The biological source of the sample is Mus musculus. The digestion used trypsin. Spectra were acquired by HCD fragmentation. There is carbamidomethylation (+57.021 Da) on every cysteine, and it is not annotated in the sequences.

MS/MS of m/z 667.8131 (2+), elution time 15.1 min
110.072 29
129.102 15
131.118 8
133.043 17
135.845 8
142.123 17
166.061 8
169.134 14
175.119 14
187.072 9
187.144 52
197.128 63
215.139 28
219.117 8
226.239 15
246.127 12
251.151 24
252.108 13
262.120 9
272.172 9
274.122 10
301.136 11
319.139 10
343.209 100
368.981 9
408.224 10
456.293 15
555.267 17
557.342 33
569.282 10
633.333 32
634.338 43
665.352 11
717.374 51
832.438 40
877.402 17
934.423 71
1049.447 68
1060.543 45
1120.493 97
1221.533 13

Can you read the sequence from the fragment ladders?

At charge 2+, a precursor m/z of 667.8131 gives a neutral mass of 1333.612 Da.

y series, reading in from the C-terminus, initial value water plus a proton (19.018):
y1 175.119: +156.101 = R
y3 343.209: +168.090 = a gap that may be A + P (this step gives no order)
y4 456.293: +113.084 = L/I
y5 557.342: +101.049 = T
y6 717.374: +160.032 = C(+57.02)
y7 877.402: +160.028 = C(+57.02)
y8 934.423: +57.021 = G
y9 1049.447: +115.024 = D
y10 1120.493: +71.046 = A
y11 1221.533: +101.040 = T
End of the y ladder to MH+: 113.09 = L/I

Sequence with mass gaps: LTADGCCTL[168.090]R. Any L could be I.

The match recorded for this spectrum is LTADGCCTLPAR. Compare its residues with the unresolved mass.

168.090: PA, 168.090 by calculation
Total: 1333.612 Da calculated, 1333.612 Da from the precursor.

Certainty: very strong
Peak annotations: {"133.043": "C(cam) immonium", "175.119": "y1", "187.072": "int. AD", "187.144": "a2", "197.128": "b2-18", "215.139": "b2", "343.209": "y3", "456.293": "y4", "557.342": "y5", "717.374": "y6", "877.402": "y7", "934.423": "y8", "1049.447": "y9", "1120.493": "y10", "1221.533": "y11"}